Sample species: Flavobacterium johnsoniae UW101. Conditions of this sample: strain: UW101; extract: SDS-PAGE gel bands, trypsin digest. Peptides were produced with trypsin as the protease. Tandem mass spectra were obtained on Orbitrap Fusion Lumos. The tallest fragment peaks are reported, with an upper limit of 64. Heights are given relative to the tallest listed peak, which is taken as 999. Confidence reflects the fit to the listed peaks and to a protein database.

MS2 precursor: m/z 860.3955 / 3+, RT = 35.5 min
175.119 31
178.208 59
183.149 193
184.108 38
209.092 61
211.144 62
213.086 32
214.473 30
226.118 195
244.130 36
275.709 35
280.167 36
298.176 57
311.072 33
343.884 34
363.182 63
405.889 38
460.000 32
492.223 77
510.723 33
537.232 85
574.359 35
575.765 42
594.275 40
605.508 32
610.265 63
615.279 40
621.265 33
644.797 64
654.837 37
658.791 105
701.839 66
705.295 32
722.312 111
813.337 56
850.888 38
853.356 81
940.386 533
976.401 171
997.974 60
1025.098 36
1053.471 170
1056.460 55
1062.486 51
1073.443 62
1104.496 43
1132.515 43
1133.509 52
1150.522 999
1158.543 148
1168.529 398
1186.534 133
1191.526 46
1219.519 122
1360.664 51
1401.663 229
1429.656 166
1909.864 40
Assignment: DKPDEERGEYPIPISMTEEMGR, 0.99
PTMs: none; Theoretical neutral mass: 2578.1680 Da; Mass error: -1.3 ppm; Share of listed intensity explained: 73%; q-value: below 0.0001; Protein: YD repeat protein (Fjoh_2667, A5FDH9); Residues: 118-139; Organism: Flavobacterium johnsoniae
Fragment assignments:
m/z 175.12: y1
m/z 183.15: int(PI-CO)
m/z 211.14: int(PI)
m/z 213.09: int(PD)
m/z 226.12: b2-H2O
m/z 244.13: b2
m/z 280.17: int(PIS-H2O)
m/z 298.18: int(PIS)
m/z 363.18: y3
m/z 492.22: y4
m/z 575.77: y10++
m/z 610.27: b10++
m/z 621.27: y5
m/z 658.79: b11++
m/z 722.31: y6
m/z 853.36: y7
m/z 940.39: y8
m/z 997.97: y17++
m/z 1053.47: y9
m/z 1056.46: b9
m/z 1062.49: y18++
m/z 1132.52: y10-H2O
m/z 1133.51: y10-H2O M+1
m/z 1150.52: y10
m/z 1168.53: y20++
m/z 1191.53: a10
m/z 1219.52: b10
m/z 1360.66: y12
m/z 1401.66: a12
m/z 1429.66: b12